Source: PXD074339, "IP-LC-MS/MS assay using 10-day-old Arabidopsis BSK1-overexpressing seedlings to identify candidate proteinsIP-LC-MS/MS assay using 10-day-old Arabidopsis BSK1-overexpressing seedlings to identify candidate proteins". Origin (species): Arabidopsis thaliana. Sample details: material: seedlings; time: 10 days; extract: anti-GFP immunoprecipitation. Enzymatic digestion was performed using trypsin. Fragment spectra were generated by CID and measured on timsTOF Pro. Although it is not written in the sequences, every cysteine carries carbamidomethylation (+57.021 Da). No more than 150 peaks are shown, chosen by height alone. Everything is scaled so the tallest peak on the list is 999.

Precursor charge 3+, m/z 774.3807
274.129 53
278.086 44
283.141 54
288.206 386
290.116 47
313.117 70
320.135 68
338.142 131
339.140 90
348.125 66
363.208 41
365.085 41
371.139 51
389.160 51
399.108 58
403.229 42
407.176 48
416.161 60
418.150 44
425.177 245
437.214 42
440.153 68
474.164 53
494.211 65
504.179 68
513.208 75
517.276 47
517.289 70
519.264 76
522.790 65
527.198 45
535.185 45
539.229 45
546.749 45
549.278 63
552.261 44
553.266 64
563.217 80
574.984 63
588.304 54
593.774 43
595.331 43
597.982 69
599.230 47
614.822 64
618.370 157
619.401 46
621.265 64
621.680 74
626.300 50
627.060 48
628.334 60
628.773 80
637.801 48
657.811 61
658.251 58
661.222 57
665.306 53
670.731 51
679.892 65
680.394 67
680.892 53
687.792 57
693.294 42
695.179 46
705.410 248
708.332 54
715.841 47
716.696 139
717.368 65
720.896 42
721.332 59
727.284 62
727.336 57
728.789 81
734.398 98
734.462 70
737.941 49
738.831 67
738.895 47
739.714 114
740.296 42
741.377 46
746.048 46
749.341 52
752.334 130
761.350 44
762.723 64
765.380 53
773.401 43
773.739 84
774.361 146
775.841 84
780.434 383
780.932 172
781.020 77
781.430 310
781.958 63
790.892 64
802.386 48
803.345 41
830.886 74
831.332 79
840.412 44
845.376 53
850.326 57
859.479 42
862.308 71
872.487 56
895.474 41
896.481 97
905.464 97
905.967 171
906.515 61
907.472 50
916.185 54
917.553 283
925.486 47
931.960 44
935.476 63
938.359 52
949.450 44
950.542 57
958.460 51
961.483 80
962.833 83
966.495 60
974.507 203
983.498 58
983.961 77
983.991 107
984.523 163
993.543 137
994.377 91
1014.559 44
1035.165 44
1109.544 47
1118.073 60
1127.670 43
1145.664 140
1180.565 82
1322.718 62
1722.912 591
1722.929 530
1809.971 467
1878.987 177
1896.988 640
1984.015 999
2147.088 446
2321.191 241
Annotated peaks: 288.21: y2+ +IR | 403.23: y3+ +D | 618.37: y5+ +SK | 917.55: y8+ +LVS | 1145.66: y10+ +DL | 679.89: y12++ +NV | 780.43: y14++ +SN | 1722.91: y15+ +Y | 1809.97: y16+ +S | 1896.99: y17+ +S | 1984.02: y18+ +S | 2147.09: y19+ +Y | 338.14: b3+ +SSY | 599.23: b6+ +SSS | 896.48: y16-H2O++ | 1878.99: y17-H2O+ | 983.50: y18-H2O++ | 983.99: y18-NH3++ | 831.33: b8-H2O+ | 680.39: y12++ 13C | 680.89: y12++ 13C2 | 780.93: y14++ 13C | 781.43: y14++ 13C2
Ranking:
1. SSYSSSYSNNVDLLVSSKDIR: 99%
PTMs: none | Chemical formula: C98H157N27O38 | Monoisotopic mass: 2320.1183 Da | Mass error: +0.9 ppm | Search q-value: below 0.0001 | Protein match: Acetyl-coenzyme A carboxylase carboxyl transferase subunit beta, chloroplastic (accD, P56765) | Protein's organism: Arabidopsis thaliana | Neutral mass: 2320.120 Da | Stretches of unproven order: S8-N9, N10-V11, D12-L13, L14-S16, S17-K18, I20-R21